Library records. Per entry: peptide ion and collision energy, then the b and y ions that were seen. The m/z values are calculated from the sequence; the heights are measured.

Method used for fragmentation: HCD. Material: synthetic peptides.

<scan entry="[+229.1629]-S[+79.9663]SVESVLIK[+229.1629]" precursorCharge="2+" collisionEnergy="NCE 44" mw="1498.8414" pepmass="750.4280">
<mz>376.276 397.169 489.360 602.444 712.312 788.544 917.587</mz>
<I>1.000 0.120 0.420 0.300 0.050 0.110 0.060</I>
<label>"y(1)" "b(1)" "y(2)" "y(3)" "b(4)" "y(5)" "y(6)"</label>
</scan>

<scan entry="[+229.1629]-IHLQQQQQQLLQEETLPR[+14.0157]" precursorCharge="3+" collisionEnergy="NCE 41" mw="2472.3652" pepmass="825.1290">
<mz>189.135 240.660 286.187 297.202 343.254 361.232 399.271 425.261 480.313 489.290 500.319 553.319 593.397 617.349 629.362 681.378 721.456 758.404 849.514 886.463 977.573 999.547 1105.632 1112.631 1233.690 1240.690 1368.748</mz>
<I>0.140 0.090 0.270 0.050 0.440 0.330 0.080 0.340 1.000 0.260 0.180 0.180 0.500 0.110 0.140 0.040 0.360 0.130 0.170 0.150 0.090 0.170 0.040 0.080 0.020 0.040 0.030</I>
<label>"y(1)" "b(2)++" "y(2)" "b(3)++" "b(1)" "b(4)++" "y(3)" "b(5)++" "b(2)" "b(6)++" "y(4)" "b(7)++" "b(3)" "b(8)++" "y(5)" "b(9)++" "b(4)" "y(6)" "b(5)" "y(7)" "b(6)" "y(8)" "b(7)" "y(9)" "b(8)" "y(10)" "y(11)"</label>
</scan>

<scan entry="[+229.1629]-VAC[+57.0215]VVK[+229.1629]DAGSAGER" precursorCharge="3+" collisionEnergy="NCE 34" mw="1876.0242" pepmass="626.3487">
<mz>175.119 304.162 329.239 361.183 400.276 432.220 519.252 558.354 560.306 576.274 609.836 615.868 647.311 651.386 659.375 679.897 723.413 739.385 758.443 758.932 762.338 774.904 787.442 851.964 1119.596</mz>
<I>0.460 0.010 0.280 0.030 0.100 0.030 0.020 0.190 0.190 0.060 0.090 1.000 0.640 0.140 0.160 0.090 0.140 0.130 0.060 0.110 0.070 0.390 0.120 0.330 0.020</I>
<label>"y(1)" "y(2)" "b(1)" "y(3)" "b(2)" "y(4)" "y(5)" "b(6)++" "b(3)" "y(6)" "y(10)++" "b(7)++" "y(7)" "b(8)++" "b(4)" "b(9)++" "b(10)++" "y(12)++" "b(5)" "b(11)++" "y(8)" "y(13)++" "b(12)++" "b(13)++" "y(9)"</label>
</scan>

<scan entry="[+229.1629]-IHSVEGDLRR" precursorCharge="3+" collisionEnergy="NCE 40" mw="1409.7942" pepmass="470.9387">
<mz>166.114 175.119 222.656 240.660 284.176 308.680 331.220 333.710 343.254 373.201 398.232 422.735 444.304 466.251 480.313 534.781 567.345 616.353 618.849 666.414 745.395 795.456 931.496 967.505</mz>
<I>0.030 1.000 0.720 0.450 0.200 0.090 0.030 0.020 0.530 0.040 0.080 0.020 0.090 0.060 0.370 0.100 0.220 0.040 0.040 0.040 0.040 0.030 0.040 0.070</I>
<label>"y(2)++" "y(1)" "y(3)++" "b(2)++" "b(3)++" "y(5)++" "y(2)" "b(4)++" "b(1)" "y(6)++" "b(5)++" "y(7)++" "y(3)" "y(8)++" "b(2)" "y(9)++" "b(3)" "y(5)" "b(9)++" "b(4)" "y(6)" "b(5)" "y(8)" "b(7)"</label>
</scan>

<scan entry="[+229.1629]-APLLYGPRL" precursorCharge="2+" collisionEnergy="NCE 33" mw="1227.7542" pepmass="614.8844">
<mz>301.207 385.256 398.260 442.277 464.784 511.344 549.337 605.341 624.428 718.425 787.492 831.509 844.513 928.561</mz>
<I>1.000 0.040 0.020 0.060 0.040 0.110 0.200 0.070 0.250 0.030 0.140 0.020 0.100 0.440</I>
<label>"b(1)" "y(3)" "b(2)" "y(4)" "y(8)++" "b(3)" "b(8)++" "y(5)" "b(4)" "y(6)" "b(5)" "y(7)" "b(6)" "y(8)"</label>
</scan>

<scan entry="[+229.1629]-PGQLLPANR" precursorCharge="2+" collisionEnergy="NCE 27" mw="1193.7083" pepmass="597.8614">
<mz>175.119 229.130 289.162 360.199 384.244 457.252 512.303 570.336 625.387 683.420 738.471 811.478 868.500 906.561 1020.604</mz>
<I>1.000 0.100 0.050 0.030 0.100 0.450 0.230 0.170 0.360 0.130 0.740 0.030 0.060 0.060 0.190</I>
<label>"y(1)" "y(4)++" "y(2)" "y(3)" "b(2)" "y(4)" "b(3)" "y(5)" "b(4)" "y(6)" "b(5)" "y(7)" "y(8)" "b(7)" "b(8)"</label>
</scan>

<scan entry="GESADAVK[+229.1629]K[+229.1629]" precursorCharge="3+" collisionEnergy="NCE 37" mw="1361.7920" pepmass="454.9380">
<mz>187.071 274.103 367.270 376.276 416.805 452.323 509.837 545.355 588.871</mz>
<I>0.360 0.190 0.450 0.290 0.350 0.960 1.000 0.340 0.650</I>
<label>"b(2)" "b(3)" "y(2)++" "y(1)" "y(3)++" "y(4)++" "y(5)++" "y(6)++" "y(7)++"</label>
</scan>

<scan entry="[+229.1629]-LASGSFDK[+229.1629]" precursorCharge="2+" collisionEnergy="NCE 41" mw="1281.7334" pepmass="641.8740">
<mz>343.254 376.276 414.291 491.303 501.323 558.345 638.371 645.377 725.403 782.425 792.445 869.457 907.472 940.494</mz>
<I>0.590 1.000 0.380 0.150 0.170 0.170 0.120 0.190 0.100 0.140 0.070 0.250 0.370 0.390</I>
<label>"b(1)" "y(1)" "b(2)" "y(2)" "b(3)" "b(4)" "y(3)" "b(5)" "y(4)" "y(5)" "b(6)" "y(6)" "b(7)" "y(7)"</label>
</scan>